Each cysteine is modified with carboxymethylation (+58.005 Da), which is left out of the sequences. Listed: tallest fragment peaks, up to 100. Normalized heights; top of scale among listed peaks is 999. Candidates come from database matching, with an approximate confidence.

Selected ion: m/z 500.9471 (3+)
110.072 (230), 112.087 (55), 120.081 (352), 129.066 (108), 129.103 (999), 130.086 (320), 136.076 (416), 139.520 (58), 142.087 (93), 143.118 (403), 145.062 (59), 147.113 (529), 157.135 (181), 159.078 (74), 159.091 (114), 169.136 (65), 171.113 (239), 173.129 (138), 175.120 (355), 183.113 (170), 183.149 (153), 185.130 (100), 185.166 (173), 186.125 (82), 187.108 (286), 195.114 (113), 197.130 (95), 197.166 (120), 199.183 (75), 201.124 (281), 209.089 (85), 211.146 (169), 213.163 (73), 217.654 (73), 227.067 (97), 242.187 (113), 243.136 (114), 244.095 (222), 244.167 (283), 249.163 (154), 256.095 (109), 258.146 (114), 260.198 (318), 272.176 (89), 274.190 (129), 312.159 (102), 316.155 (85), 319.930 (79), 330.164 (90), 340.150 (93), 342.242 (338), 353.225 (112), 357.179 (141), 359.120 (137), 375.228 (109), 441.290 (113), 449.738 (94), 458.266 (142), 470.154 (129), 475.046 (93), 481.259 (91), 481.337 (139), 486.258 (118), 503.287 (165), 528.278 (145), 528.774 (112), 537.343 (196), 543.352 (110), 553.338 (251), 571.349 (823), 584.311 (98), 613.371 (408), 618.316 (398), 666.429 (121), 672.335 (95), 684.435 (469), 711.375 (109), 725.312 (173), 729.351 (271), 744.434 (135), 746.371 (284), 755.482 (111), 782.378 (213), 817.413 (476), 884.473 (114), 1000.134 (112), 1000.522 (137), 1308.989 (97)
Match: KLESILAQDQDLK [confident]
Formula: C65H113N17O23 | Theoretical neutral mass: 1499.8195 Da | Error: -0.0 ppm | Share of listed intensity explained: 40% | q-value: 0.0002 | From protein: Probable ATP-dependent RNA helicase DDX10 (DDX10, Q13206) | Residues: 453-465 | Organism: Homo sapiens | Stretches of unproven order: K1-L2, E3-S4
Fragment annotation: 147.113 y1, 260.198 y2, 375.228 y3, 503.287 y4, 618.316 y5, 746.371 y6, 817.413 y7, 242.187 b2, 458.266 b4, 571.349 b5, 684.435 b6, 755.482 b7, 129.103 y1-H2O, 130.086 y1-NH3, 486.258 y4-NH3, 729.351 y6-NH3, 353.225 b3-H2O, 553.338 b5-H2O, 666.429 b6-H2O, 543.352 a5, 357.179 internal QDL, 359.120 internal DQD

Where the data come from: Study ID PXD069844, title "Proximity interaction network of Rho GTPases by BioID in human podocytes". Species: Homo sapiens. Protease: trypsin. Instrument of acquisition: Orbitrap Fusion.